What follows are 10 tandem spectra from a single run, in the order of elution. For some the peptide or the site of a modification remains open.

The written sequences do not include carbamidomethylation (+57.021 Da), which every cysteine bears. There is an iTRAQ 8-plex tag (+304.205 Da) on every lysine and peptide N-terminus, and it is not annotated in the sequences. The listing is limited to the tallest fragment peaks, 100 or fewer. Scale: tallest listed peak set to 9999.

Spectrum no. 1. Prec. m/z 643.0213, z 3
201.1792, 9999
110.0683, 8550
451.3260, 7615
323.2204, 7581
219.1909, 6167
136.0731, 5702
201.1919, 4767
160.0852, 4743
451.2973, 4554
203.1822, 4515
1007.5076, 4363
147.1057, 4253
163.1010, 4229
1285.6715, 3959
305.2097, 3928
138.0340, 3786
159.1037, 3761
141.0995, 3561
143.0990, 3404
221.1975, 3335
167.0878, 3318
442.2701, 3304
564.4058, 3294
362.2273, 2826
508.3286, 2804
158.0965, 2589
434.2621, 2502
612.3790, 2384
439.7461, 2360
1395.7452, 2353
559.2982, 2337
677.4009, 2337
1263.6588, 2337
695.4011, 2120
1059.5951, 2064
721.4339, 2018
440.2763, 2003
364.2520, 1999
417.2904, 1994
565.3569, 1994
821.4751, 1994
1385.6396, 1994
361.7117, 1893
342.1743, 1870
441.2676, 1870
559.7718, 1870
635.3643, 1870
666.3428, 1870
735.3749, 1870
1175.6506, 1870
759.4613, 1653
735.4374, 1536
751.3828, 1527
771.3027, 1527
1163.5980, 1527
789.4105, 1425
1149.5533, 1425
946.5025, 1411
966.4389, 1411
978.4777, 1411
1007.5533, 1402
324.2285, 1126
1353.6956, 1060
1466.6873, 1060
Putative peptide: unknown
Measured neutral mass: 1926.042 Da

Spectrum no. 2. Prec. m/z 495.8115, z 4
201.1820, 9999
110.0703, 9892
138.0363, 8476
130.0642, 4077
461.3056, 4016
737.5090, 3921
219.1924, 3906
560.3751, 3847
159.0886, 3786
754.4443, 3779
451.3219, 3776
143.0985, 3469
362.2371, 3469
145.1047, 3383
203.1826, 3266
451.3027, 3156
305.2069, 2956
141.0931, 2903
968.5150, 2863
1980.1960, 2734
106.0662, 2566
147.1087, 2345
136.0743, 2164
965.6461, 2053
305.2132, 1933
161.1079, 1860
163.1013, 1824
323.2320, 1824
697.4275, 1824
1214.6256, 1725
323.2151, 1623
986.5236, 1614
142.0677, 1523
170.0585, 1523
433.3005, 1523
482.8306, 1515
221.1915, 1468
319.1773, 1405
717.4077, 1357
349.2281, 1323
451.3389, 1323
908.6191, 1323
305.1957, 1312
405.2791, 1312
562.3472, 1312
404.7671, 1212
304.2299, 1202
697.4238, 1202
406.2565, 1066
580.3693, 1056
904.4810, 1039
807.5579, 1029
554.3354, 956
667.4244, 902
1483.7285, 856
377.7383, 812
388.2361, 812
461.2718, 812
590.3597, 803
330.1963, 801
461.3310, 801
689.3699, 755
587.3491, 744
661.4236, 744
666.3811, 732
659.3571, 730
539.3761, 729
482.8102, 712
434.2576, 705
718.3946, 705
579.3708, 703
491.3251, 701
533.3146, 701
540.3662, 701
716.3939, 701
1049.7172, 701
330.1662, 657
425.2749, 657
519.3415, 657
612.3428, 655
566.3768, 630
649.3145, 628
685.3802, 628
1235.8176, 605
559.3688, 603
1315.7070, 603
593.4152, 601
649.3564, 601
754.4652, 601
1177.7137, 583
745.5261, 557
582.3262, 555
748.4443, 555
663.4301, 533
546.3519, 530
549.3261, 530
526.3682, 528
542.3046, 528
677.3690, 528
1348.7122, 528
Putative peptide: unknown
Measured neutral mass: 1979.217 Da

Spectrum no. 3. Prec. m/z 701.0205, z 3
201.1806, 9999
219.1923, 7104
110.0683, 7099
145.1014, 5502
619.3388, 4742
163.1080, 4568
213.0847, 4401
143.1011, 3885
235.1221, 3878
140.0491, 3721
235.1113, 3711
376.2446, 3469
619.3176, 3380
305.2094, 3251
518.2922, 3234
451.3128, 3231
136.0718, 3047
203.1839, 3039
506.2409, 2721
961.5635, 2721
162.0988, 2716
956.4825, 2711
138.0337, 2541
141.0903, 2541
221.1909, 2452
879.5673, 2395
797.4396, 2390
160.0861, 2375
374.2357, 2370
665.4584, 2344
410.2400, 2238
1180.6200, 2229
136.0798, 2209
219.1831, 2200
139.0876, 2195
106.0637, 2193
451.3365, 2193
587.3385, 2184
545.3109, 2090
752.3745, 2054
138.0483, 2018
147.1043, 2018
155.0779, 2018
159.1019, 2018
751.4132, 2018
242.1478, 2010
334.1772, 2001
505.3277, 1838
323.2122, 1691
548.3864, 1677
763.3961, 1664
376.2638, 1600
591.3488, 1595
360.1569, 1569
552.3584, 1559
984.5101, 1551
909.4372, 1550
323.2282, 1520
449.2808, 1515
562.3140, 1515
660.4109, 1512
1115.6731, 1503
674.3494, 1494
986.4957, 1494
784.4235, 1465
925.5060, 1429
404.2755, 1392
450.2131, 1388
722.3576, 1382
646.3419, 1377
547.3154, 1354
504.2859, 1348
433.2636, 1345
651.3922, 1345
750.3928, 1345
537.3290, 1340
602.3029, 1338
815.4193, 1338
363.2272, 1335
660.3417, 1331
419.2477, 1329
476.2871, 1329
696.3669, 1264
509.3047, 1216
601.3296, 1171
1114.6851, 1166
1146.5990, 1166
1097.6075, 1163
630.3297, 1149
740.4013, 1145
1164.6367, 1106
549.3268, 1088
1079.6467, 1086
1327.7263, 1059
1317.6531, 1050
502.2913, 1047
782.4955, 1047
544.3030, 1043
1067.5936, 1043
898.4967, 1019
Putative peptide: unassigned
Measured neutral mass: 2100.040 Da

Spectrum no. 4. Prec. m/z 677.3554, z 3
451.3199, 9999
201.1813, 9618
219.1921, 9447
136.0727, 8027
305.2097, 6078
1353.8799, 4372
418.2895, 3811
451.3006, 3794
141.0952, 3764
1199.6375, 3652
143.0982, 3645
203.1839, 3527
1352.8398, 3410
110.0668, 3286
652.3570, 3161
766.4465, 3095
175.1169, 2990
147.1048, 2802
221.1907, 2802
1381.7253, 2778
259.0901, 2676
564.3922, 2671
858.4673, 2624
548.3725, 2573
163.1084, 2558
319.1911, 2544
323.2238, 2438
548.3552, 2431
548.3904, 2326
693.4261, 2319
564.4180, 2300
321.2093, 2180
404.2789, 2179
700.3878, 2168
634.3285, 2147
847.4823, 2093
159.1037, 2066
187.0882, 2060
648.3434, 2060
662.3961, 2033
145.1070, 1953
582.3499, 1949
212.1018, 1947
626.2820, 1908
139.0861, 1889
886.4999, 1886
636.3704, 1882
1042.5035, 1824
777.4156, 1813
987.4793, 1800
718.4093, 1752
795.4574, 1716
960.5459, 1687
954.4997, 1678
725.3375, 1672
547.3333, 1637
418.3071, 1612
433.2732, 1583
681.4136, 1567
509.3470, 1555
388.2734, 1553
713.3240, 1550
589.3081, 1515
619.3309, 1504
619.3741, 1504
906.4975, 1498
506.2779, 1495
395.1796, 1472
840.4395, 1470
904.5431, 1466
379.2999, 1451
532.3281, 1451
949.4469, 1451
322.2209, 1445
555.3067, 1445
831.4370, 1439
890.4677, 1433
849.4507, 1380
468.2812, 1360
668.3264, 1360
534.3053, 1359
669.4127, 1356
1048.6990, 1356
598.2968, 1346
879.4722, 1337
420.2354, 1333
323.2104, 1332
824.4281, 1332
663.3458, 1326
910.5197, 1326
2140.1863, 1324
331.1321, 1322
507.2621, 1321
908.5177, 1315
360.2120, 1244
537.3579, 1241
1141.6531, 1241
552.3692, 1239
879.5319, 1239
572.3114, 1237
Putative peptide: no reliable match
Measured neutral mass: 2029.044 Da

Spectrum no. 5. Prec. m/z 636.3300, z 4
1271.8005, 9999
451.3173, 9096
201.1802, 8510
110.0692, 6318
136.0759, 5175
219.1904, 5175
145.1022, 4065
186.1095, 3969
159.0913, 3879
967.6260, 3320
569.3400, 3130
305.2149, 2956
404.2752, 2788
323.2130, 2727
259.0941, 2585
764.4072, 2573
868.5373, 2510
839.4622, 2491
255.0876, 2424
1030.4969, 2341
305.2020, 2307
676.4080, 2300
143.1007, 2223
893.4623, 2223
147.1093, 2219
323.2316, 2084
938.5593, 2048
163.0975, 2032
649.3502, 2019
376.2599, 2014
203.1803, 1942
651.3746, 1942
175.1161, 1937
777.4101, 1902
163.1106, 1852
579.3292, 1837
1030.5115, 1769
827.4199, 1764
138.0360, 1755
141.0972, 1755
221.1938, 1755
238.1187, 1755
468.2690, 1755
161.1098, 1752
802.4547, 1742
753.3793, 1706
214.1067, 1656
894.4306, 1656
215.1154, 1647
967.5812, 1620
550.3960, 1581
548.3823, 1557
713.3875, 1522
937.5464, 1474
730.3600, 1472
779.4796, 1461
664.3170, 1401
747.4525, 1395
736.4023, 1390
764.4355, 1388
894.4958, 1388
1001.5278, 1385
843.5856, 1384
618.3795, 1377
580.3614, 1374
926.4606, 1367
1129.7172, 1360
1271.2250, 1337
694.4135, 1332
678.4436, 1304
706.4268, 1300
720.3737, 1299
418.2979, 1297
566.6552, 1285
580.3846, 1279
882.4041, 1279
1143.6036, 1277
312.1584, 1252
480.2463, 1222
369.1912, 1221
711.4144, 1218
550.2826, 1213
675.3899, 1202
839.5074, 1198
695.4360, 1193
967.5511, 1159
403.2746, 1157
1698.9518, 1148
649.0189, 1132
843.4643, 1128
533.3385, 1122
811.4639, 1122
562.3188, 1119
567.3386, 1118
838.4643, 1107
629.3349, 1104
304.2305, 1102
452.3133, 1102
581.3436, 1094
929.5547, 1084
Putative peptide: no reliable match
Measured neutral mass: 2541.291 Da

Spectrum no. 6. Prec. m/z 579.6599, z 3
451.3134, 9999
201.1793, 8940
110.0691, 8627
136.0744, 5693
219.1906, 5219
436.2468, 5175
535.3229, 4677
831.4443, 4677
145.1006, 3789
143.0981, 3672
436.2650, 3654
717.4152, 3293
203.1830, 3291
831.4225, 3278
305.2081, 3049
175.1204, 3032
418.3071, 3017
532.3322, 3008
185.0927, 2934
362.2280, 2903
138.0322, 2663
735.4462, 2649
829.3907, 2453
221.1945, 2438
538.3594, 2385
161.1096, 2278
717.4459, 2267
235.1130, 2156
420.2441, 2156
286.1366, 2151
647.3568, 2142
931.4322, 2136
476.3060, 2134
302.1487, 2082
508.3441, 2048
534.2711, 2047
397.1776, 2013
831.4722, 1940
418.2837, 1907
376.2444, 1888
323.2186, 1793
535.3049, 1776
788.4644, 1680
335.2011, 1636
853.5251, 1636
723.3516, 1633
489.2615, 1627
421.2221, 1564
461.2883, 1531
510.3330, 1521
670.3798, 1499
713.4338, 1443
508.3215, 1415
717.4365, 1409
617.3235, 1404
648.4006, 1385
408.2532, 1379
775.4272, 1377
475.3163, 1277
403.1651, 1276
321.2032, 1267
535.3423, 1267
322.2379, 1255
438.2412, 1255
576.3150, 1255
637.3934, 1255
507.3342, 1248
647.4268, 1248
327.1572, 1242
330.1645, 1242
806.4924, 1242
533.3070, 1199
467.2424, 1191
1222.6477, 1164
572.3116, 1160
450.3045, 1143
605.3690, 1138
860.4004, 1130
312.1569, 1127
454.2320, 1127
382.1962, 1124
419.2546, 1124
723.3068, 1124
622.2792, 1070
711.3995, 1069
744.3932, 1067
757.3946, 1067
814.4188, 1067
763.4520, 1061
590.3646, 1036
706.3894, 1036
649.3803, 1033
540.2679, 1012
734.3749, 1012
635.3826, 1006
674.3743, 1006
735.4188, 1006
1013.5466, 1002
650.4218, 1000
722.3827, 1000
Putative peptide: no confident match
Measured neutral mass: 1735.958 Da

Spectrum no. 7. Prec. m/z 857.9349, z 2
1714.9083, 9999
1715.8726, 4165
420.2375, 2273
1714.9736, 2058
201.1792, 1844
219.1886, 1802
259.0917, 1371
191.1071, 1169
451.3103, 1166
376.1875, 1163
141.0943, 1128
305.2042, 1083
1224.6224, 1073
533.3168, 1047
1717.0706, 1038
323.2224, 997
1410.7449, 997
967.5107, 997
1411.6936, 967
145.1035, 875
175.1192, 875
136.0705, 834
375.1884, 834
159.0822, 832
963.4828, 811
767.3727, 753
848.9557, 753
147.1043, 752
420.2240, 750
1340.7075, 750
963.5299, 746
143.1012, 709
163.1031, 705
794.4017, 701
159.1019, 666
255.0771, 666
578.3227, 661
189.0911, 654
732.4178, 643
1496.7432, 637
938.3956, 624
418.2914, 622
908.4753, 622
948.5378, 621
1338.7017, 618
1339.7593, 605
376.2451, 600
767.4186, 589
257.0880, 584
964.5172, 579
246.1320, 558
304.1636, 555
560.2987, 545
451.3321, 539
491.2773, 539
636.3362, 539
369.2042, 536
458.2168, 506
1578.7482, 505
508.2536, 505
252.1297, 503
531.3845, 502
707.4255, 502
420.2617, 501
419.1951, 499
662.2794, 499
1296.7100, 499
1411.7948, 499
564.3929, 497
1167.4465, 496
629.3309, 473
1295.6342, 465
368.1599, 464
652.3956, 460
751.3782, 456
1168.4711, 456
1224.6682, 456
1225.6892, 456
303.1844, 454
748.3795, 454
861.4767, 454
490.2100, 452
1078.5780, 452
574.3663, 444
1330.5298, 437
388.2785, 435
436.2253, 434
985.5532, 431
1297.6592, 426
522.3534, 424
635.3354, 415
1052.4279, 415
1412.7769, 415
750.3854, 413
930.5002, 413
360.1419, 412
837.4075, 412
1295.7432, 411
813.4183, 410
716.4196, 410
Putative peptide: DASGILSPFNFSR (prob. 0.60)
Measured neutral mass: 1713.855 Da
Identified fragments:
* 1714.9083 = parent
* 420.2375 = b1
* 1224.6224 = y11
* 967.5107 = y8
* 175.1192 = y1
* 375.1884 = y6-H2O²⁺
* 767.3727 = y6
* 848.9557 = parent-H2O²⁺
* 948.5378 = b7
* 560.2987 = b3-H2O
* 491.2773 = b2
* 419.1951 = y7-NH3²⁺
* 635.3354 = b4

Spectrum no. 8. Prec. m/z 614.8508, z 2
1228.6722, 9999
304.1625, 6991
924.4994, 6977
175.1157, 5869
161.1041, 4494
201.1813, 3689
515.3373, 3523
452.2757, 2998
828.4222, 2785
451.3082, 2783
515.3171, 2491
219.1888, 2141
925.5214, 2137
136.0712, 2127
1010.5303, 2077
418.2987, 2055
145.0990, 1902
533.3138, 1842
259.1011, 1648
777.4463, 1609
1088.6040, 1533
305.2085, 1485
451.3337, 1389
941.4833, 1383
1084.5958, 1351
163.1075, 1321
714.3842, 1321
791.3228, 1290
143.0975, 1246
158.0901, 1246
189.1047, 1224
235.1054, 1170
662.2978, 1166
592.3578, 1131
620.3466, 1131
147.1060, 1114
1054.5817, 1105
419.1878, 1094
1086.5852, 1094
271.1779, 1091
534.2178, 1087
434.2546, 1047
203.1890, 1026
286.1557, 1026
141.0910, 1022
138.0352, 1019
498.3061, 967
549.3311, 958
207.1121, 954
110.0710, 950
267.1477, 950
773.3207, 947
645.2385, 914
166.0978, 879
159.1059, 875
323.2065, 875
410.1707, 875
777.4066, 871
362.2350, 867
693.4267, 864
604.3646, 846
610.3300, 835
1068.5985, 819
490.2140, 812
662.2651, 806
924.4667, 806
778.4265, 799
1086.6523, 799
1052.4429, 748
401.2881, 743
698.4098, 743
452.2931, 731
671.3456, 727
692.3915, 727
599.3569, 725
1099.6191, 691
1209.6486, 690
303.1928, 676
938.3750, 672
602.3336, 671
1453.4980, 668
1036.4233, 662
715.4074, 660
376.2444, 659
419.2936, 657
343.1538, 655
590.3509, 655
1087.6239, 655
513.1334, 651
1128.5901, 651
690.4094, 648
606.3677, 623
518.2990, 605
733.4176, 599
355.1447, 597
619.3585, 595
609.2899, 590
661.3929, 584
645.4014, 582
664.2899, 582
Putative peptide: none found
Measured neutral mass: 1227.687 Da

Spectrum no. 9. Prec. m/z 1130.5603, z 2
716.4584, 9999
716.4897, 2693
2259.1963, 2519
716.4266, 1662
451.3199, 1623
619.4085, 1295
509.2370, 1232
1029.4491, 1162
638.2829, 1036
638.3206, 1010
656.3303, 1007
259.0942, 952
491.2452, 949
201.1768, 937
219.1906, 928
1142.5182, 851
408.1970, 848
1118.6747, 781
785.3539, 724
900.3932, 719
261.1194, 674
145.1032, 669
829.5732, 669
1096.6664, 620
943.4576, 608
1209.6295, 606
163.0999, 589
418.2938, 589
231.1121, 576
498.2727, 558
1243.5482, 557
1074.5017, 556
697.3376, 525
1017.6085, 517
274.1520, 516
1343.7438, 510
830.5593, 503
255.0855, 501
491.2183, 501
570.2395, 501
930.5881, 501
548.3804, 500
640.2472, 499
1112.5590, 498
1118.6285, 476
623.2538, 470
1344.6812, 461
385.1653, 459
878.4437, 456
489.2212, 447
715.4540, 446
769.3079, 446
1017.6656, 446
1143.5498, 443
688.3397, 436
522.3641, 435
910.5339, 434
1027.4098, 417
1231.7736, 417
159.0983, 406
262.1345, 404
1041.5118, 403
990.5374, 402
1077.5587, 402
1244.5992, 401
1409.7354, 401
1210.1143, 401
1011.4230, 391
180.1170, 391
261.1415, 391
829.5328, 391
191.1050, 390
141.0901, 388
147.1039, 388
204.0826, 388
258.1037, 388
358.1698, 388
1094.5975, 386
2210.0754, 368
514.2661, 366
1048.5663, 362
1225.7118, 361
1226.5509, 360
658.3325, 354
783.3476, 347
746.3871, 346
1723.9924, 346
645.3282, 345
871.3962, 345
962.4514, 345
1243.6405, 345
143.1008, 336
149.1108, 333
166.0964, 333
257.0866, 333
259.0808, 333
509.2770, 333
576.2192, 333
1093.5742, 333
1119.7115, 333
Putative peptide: unassigned
Measured neutral mass: 2259.106 Da

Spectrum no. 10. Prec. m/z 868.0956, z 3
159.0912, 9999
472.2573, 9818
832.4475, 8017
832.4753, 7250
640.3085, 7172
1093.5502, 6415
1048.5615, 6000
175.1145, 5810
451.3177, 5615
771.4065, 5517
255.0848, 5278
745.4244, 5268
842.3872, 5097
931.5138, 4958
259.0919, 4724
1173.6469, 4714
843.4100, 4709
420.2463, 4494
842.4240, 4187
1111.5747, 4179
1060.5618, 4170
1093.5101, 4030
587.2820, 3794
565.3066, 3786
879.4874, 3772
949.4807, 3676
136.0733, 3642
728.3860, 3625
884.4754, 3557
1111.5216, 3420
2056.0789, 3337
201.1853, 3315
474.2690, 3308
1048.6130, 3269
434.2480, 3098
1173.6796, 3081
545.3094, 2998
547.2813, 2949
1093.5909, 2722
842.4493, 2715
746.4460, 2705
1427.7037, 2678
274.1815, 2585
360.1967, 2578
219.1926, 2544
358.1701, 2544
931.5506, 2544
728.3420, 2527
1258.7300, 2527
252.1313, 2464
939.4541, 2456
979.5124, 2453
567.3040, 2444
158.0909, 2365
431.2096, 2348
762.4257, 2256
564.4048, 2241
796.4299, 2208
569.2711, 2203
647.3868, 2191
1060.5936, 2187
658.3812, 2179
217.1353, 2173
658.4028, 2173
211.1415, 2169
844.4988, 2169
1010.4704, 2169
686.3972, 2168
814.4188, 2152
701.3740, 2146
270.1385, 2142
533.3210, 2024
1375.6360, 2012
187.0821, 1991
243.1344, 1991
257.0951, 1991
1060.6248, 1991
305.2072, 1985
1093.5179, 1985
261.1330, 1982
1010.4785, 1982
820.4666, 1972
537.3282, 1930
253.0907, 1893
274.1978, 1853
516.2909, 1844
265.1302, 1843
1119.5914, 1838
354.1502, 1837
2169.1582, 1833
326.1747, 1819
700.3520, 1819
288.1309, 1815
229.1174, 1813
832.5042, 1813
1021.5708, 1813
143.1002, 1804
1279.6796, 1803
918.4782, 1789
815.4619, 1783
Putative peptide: unassigned
Measured neutral mass: 2601.265 Da

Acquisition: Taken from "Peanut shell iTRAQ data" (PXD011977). The sample under study is from Arachis hypogaea. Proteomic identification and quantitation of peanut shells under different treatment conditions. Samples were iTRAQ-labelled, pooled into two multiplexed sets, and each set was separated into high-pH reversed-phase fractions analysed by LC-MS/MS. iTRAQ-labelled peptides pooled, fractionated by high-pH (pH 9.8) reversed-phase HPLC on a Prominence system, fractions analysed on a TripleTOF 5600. The sample: run type: fraction series; material: shell; extract: high-pH reversed-phase peptide fraction; itraq channels: mixed treatment conditions. Enzyme: trypsin. Instrument used: TripleTOF 5600.